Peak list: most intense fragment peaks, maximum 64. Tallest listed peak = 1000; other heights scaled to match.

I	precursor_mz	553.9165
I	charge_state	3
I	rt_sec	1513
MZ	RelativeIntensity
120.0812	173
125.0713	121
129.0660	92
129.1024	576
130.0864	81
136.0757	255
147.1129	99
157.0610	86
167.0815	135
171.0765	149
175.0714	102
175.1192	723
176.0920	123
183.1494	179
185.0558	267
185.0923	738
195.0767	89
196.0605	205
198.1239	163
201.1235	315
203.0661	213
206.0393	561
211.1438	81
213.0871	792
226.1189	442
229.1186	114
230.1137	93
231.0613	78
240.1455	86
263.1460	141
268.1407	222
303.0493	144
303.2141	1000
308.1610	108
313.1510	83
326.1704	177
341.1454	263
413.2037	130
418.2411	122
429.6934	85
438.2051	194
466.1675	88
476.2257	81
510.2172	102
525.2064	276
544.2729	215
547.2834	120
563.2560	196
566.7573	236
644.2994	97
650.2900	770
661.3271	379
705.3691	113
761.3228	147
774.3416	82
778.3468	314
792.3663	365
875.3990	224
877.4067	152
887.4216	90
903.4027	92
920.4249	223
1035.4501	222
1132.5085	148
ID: DPLSDPDQMNEDKR
Certainty: almost certain
Other candidates: none
Modified residues: none | Chemical formula: C66H106N20O28S | Monoisotopic mass: 1658.7206 Da | Mass error: +4.2 ppm | Species: Homo sapiens | Precursor neutral mass: 1658.728 Da | Termini: one end was not made by the enzyme | Order not shown by the fragments: D1-P2
Interpreted peaks: 303.21 = y2; 213.09 = b2; 185.09 = a2; 175.12 = y1; 661.33 = y5; 792.37 = y6; 201.12 = int LS; 185.06 = int SD-H2O; 341.15 = int PDQ; 566.76 = y9 2+; 920.42 = y7; 1035.45 = y8; 203.07 = int SD; 183.15 = int PL-CO; 326.17 = b3; 1132.51 = y9; 413.20 = b4; 418.24 = y3; 547.28 = y4; 308.16 = b3-H2O; 175.07 = int SD-CO; 510.22 = b5-H2O; 644.30 = y5-NH3; 903.40 = y7-NH3; 195.08 = b2-H2O; 211.14 = int PL

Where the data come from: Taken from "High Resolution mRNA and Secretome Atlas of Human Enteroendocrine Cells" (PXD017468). The biological source of the sample is Homo sapiens. The sample: material: organoid conditioned medium; treatment: forskolin; dose: 10 µM; time: 24 h secretion after 5 days differentiation; extract: 10 kDa filtrate, endogenous peptides. The proteins had been digested by trypsin. The fragmentation method was HCD, and the measurements were made on Q Exactive HF.